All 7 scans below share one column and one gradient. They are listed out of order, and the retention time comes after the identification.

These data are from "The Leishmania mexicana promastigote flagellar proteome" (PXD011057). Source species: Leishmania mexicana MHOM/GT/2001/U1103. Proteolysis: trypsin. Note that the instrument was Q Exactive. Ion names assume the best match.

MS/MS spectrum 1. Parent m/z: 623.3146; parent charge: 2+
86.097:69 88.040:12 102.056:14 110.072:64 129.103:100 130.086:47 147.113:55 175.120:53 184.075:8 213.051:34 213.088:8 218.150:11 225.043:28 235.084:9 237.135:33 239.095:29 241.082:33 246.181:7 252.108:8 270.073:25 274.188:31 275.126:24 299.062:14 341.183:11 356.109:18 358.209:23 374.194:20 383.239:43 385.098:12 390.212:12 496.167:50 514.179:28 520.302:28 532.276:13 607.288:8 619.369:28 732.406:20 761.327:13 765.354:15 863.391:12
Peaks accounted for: 147.113 y1; 246.181 y2; 383.239 y3; 520.302 y4; 619.369 y5; 241.082 b2; 356.109 b3; 514.179 b5; 863.391 b8; 129.103 y1-18; 130.086 y1-17; 496.167 b5-18; 213.088 a2; 237.135 VH internal; 275.126 HH internal; 374.194 VHH internal; 86.097 immonium L/I; 88.040 immonium D; 102.056 immonium E; 110.072 immonium H
Peptide candidates:
  (pyro)-QEDGTLVHHVK [99%]
RT: 23.2 min

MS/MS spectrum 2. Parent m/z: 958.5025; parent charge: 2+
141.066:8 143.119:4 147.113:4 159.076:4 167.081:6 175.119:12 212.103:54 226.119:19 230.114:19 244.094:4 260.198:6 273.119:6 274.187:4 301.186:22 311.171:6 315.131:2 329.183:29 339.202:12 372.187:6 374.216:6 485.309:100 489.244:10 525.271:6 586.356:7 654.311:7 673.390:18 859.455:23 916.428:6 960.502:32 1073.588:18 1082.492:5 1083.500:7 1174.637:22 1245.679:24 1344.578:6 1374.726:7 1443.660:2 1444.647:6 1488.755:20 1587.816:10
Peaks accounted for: 147.113 y1; 260.198 y2; 485.309 y4; 586.356 y5; 673.390 y6; 859.455 y8; 960.502 y9; 1073.588 y10; 1174.637 y11; 1245.679 y12; 1374.726 y13; 1488.755 y14; 1587.816 y15; 159.076 b2; 230.114 b3; 329.183 b4; 141.066 b2-18; 212.103 b3-18; 311.171 b4-18; 525.271 b6-17; 654.311 b7-17; 301.186 a4; 226.119 PQ internal; 244.094 NE internal; 315.131 NEA internal; 339.202 PQL internal
Peptide candidates:
  GTAVVNEATLTGESTPQLK [99%]
RT: 30.9 min

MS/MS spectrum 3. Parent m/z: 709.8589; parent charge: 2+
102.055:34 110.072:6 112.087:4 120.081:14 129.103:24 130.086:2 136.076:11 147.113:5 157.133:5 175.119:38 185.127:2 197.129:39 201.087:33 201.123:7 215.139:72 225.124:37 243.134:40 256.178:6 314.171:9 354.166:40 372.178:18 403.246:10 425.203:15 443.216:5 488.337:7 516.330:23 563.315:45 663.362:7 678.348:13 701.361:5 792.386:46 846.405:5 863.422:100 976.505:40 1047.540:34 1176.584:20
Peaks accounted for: 175.119 y1; 563.315 y5; 678.348 y6; 792.386 y7; 863.422 y8; 976.505 y9; 1047.540 y10; 1176.584 y11; 243.134 b2; 372.178 b3; 443.216 b4; 846.405 y8-17; 225.124 b2-18; 354.166 b3-18; 425.203 b4-18; 102.055 a1; 215.139 a2; 157.133 AL-28 internal; 185.127 AL internal; 201.087 EA internal; 201.123 SL internal; 314.171 LEA internal; 112.087 immonium R-17
Peptide candidates:
  ELEALANDSSLTR [99%]
RT: 30.2 min

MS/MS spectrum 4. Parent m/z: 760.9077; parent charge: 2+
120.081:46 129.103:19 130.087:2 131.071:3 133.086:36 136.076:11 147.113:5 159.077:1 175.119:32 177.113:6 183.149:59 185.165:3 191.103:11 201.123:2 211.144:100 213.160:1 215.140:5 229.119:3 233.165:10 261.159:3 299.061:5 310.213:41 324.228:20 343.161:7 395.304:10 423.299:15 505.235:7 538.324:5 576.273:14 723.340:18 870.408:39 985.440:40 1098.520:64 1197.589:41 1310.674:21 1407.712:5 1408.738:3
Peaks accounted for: 175.119 y1; 505.235 y4; 576.273 y5; 723.340 y6; 870.408 y7; 985.440 y8; 1098.520 y9; 1197.589 y10; 1310.674 y11; 1407.712 y12; 211.144 b2; 324.228 b3; 423.299 b4; 183.149 a2; 395.304 a4; 159.077 AS internal; 185.165 LV-28 internal; 201.123 LD-28 internal; 213.160 LV internal; 229.119 LD internal; 310.213 PLV internal; 538.324 PLVLD internal; 120.081 immonium F
Peptide candidates:
  IPLVLDFFASQDR [99%]
RT: 41.0 min

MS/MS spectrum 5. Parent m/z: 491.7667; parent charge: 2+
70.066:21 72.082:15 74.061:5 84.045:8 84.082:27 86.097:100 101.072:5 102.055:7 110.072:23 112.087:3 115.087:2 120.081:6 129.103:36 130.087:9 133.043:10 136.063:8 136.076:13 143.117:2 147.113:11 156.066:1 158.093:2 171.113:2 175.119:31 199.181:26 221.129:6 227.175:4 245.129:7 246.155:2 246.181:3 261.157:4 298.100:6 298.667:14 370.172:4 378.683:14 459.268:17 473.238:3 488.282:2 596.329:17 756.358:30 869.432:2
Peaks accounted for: 175.119 y1; 459.268 y4; 596.329 y5; 298.667 y5^2; 756.358 y6; 378.683 y6^2; 227.175 b2; 158.093 y1-17; 370.172 y6-17^2; 199.181 a2; 298.100 C(cam)H internal; 72.082 immonium V; 86.097 immonium L/I; 110.072 immonium H; 112.087 immonium R-17; 133.043 immonium C(cam)
Peptide candidates:
  IIC(cam)HANVR [99%]
RT: 20.3 min

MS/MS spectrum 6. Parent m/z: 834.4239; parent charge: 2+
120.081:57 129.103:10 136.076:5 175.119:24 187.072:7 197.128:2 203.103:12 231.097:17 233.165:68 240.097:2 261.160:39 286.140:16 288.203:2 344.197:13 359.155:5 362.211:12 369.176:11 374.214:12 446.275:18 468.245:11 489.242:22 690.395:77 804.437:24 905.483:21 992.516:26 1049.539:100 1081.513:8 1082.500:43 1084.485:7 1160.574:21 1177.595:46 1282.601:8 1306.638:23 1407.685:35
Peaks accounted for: 175.119 y1; 288.203 y2; 446.275 y4; 690.395 y6; 804.437 y7; 905.483 y8; 992.516 y9; 1049.539 y10; 1177.595 y11; 1306.638 y12; 1407.685 y13; 261.160 b2; 362.211 b3; 1160.574 y11-17; 344.197 b3-18; 233.165 a2; 203.103 TE-28 internal; 231.097 TE internal; 359.155 TEQ internal; 120.081 immonium F
Peptide candidates:
  FLTEQGSTNPFGTLR [99%]
RT: 35.1 min

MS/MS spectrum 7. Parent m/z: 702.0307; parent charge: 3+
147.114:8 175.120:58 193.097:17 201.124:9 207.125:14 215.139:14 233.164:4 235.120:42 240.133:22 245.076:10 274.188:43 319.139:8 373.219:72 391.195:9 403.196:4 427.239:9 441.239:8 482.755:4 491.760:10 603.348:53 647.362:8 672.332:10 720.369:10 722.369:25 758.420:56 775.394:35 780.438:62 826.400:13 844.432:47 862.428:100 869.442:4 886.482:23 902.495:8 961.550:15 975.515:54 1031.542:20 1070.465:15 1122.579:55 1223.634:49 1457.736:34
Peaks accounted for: 175.120 y1; 274.188 y2; 603.348 y5; 775.394 y7; 862.428 y8; 975.515 y9; 1122.579 y10; 1223.634 y11; 1457.736 y13; 647.362 b5; 441.239 b7^2; 491.760 b8^2; 672.332 y12-17^2; 720.369 y13-18^2; 240.133 b2-17; 403.196 b3-17; 482.755 b8-18^2; 201.124 IS internal; 207.125 PH-28 internal; 235.120 PH internal
Peptide candidates:
  KQYVQPHTFISGDTVEVR [99%]
RT: 29.4 min